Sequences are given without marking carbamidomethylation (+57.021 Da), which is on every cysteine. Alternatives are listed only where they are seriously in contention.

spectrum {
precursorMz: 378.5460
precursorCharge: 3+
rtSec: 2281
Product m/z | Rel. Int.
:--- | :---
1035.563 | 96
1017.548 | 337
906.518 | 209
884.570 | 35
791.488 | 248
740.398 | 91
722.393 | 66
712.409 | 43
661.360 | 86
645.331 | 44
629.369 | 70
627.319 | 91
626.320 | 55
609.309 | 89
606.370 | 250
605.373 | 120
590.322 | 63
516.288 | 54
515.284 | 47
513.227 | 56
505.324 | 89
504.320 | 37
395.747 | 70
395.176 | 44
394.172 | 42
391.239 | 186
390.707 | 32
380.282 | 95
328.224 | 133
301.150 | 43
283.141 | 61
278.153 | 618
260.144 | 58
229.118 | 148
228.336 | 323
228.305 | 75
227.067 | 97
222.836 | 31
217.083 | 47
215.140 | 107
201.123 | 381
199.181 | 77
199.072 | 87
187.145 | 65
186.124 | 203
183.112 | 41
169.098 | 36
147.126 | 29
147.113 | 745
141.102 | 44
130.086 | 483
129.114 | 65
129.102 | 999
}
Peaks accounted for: 147.113 = y1, 278.153 = y2, 391.239 = y3, 504.320 = y4, 605.373 = y5, 395.747 = y7^2, 229.118 = b2, 129.102 = y1-18, 130.086 = y1-17, 260.144 = y2-18, 201.123 = a2, 186.124 = internal GK, 187.145 = internal TL-28, 215.140 = internal TL, 301.150 = internal DGK, 328.224 = internal TLI
Assignment: VEDGKTLIMK
Estimated confidence: 99%
Calculated monoisotopic mass: 1132.6162 Da; Mass error: -0.0 ppm; Share of listed intensity explained: 57%

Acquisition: The origin of the sample is Kingella kingae PYKK081. Experimental condition: strain: KK03; genotype: wild type; material: purified type IV pili; medium: chocolate agar. Proteins were subjected to digestion with trypsin. The measurements were made on Orbitrap Exploris 480.